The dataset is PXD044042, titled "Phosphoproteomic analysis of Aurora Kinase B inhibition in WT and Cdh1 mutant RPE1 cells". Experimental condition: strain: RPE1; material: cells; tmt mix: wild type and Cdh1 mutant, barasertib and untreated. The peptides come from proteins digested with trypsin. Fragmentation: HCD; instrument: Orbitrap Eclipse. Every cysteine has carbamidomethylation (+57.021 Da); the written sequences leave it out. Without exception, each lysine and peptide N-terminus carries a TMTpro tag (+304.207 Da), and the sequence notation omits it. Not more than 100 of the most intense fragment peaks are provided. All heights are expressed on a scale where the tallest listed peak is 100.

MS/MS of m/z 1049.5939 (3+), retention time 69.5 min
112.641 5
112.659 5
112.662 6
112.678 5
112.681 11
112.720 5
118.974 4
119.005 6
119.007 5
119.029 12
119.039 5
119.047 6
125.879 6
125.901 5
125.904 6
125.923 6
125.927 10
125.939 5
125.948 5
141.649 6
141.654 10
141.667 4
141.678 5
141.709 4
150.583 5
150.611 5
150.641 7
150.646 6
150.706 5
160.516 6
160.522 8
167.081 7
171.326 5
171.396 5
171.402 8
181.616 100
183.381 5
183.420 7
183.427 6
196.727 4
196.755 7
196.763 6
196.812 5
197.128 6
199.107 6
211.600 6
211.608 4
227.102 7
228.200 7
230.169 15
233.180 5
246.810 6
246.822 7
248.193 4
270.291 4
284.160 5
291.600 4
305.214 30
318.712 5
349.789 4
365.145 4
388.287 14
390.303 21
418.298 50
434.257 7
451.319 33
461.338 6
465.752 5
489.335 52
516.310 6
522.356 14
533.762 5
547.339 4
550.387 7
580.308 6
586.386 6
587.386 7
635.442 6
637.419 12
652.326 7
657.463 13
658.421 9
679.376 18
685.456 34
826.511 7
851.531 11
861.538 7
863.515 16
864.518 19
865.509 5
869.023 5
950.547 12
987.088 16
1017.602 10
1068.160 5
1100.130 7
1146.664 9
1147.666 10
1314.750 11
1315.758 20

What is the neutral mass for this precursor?
Using (m/z − 1.00728) × 3, the mass is 3145.760 Da.

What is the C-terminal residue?
Lysine, written K.

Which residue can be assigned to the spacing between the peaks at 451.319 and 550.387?
With a residue mass of 99.068, valine (V) matches the gap of 99.068.

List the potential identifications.
LAPVPS(ph)PEPQKPAPVSPESVK
Assignment confidence: confident, 99%

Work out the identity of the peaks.
489.335 -> b2 | 418.298 -> b1 | 685.456 -> b4 | 451.319 -> y1 | 305.214 -> intact tag | 390.303 -> a1 | 863.515 -> y5 | 657.463 -> a4 | 637.419 -> y3 | 950.547 -> y6 | 1314.750 -> y10 | 851.531 -> b6-H3PO4 | 1147.666 -> y8 M+1 | 658.421 -> int. PQK | 1146.664 -> y8 | 826.511 -> int. PQKPA | 550.387 -> y2 | 586.386 -> b3 | 461.338 -> a2 | 516.310 -> y7-H2O++ | 284.160 -> int. PVS